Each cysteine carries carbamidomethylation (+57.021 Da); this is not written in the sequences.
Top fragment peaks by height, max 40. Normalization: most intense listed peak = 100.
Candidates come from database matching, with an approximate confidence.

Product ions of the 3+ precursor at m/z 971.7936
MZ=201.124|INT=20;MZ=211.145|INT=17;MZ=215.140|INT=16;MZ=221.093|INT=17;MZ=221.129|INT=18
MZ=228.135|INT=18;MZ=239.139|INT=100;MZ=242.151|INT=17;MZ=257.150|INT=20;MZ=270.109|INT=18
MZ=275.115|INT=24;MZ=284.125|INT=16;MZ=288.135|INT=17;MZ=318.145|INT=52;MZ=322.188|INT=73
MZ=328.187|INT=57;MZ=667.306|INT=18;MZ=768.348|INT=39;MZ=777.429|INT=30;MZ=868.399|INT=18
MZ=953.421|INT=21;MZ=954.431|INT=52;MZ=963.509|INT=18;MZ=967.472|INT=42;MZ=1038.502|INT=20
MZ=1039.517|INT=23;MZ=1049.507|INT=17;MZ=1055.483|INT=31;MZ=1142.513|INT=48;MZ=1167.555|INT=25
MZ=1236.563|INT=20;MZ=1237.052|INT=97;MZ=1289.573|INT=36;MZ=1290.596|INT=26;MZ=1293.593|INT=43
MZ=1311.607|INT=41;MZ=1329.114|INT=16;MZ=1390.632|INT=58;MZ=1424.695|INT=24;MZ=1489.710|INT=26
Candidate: SLALAHCDVAESGLVTFSTWTETDFR - 0.99
Mods: only the fixed ones
Molecular formula: C128H193N33O43S
Calculated mass: 2912.3651 Da
Mass error: -2.1 ppm
Matched intensity: 51%
Bond coverage: 15 of 25
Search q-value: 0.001
Protein: Cytochrome b6-f complex iron-sulfur subunit, chloroplastic (petC, P49728)
Location: 173-198
Species: Chlamydomonas reinhardtii
Observed mass: 2912.359 Da
Termini: one end was not made by the enzyme
Stretches of unproven order: S1-L2, A3-D8, S12-G13, E22-D24, F25-R26
Identified fragments: {"201.124": "b2", "288.135": "int(TW)", "322.188": "y2", "667.306": "y5", "768.348": "y6", "868.399": "b8", "954.431": "y7", "967.472": "b9", "1038.502": "b10", "1055.483": "y8", "1142.513": "y9", "1167.555": "b11", "1236.563": "b12-H2O", "1289.573": "y10", "1293.593": "b13-H2O", "1311.607": "b13", "1390.632": "y11", "1424.695": "b14", "1489.710": "y12"}

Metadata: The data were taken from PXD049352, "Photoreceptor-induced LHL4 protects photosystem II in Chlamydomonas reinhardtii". The sample originates from Chlamydomonas reinhardtii. The proteins underwent trypsin digestion. Tandem mass spectra were obtained on Orbitrap Exploris 480.